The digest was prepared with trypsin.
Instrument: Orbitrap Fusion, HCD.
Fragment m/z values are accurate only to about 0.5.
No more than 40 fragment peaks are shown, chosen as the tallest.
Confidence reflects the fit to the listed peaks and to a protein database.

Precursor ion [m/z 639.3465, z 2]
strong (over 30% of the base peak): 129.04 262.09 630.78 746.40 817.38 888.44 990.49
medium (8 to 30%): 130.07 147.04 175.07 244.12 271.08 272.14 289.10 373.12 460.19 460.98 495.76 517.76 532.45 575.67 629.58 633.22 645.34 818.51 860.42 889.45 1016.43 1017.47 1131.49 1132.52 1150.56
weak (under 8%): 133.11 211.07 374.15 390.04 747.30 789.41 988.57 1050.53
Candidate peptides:
1. ARYLELAAQDK, 0.99
Molecular formula: C56H92N16O18
Theoretical neutral mass: 1276.6776 Da
Error: +0.7 ppm
Explained intensity: 56%
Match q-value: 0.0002
Neutral mass: 1276.678 Da
Labelled peaks:
147.04 → y1
262.09 → y2
390.04 → y3
645.34 → y6
1050.53 → y9
633.22 → b5
746.40 → b6
817.38 → b7
888.44 → b8
1016.43 → b9
1131.49 → b10
129.04 → y1-H2O
244.12 → y2-H2O
211.07 → b2-NH3
789.41 → a7
860.42 → a8
988.57 → a9
373.12 → b3-H2O or y3-NH3
747.30 → b6+i
818.51 → b7+i
889.45 → b8+i
1017.47 → b9+i
1132.52 → b10+i